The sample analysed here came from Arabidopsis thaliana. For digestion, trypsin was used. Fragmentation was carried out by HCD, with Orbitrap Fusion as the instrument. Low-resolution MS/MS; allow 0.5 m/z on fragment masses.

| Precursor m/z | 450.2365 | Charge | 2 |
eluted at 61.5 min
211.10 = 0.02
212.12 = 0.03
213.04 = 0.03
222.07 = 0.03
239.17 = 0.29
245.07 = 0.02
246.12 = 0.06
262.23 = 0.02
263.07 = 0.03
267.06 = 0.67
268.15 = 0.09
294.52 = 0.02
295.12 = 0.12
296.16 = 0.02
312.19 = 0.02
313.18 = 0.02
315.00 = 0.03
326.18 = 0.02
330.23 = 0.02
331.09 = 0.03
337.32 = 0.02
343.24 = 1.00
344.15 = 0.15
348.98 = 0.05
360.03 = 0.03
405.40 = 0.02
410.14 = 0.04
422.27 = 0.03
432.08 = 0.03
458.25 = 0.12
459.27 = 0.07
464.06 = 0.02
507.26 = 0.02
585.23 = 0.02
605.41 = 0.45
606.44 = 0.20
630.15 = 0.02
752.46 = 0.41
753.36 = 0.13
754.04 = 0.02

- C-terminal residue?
  Lysine (K).

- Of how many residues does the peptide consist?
  Its length is 7 residues.

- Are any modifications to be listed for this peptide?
  No modification to report.

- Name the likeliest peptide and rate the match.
  FFFDPVK
Certainty: very high, 99%

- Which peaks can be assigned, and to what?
  246.12: y2+, 343.24: y3+, 458.25: y4+, 605.41: y5+, 752.46: y6+, 295.12: b2+, 753.36: b6+, 326.18: y3-NH3+, 267.06: a2+, 606.44: y5+ isotope

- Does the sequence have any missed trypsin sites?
  No missed cleavages.

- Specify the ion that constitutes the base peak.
  m/z 343.24, ion y3+, the last 3 residues (PVK), charge 1+.

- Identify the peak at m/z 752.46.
  m/z 752.46 is identified as y6+, representing the last 6 residues (FFDPVK), charge 1+.

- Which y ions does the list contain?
  y2, y3, y4, y5 and y6.